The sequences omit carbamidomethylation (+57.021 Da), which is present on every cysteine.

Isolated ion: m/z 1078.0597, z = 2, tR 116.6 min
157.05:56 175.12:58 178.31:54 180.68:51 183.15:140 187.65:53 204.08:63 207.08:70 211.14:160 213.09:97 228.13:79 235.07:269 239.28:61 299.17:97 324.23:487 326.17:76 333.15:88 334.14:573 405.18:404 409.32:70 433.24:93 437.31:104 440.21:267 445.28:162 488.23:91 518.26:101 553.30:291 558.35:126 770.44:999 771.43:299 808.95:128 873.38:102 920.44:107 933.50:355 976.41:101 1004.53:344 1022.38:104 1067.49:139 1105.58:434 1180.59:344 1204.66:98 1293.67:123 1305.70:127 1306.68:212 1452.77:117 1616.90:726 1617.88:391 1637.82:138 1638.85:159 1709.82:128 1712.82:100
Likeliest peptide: M[+15.9949]SVAINAFTVTAYPDINIAK
Match confidence: 99%
PTMs: oxidation on M1; Theoretical neutral mass: 2154.1031 Da; Precursor error: +0.8 ppm; Explained intensity: 51%; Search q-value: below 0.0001; Taxon: Mytilus edulis; Precursor neutral mass: 2154.105 Da; Order taken from the database: M1-S2, N6-A7, P14-D15, N17-K20
Fragment matches: [(445.28, "y4+"), (558.35, "y5+"), (770.44, "y7+"), (933.50, "y8+"), (1004.53, "y9+"), (1105.58, "y10+"), (553.30, "y10++"), (1204.66, "y11+"), (1305.70, "y12+"), (1452.77, "y13+"), (235.07, "b2+"), (334.14, "b3+"), (405.18, "b4+"), (518.26, "b5+"), (207.08, "a2+"), (213.09, "internal-PD"), (228.13, "internal-IN"), (299.17, "internal-AIN"), (333.15, "internal-NAF"), (440.21, "internal-PDIN")]

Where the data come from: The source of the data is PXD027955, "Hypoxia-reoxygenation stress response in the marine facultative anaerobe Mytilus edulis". Origin (species): Mytilus edulis. Conditions of this sample: material: digestive gland mitochondria; extract: phosphoprotein enrichment; treatment: normoxic control. Enzyme used for proteolysis: trypsin. Instrument = Q Exactive.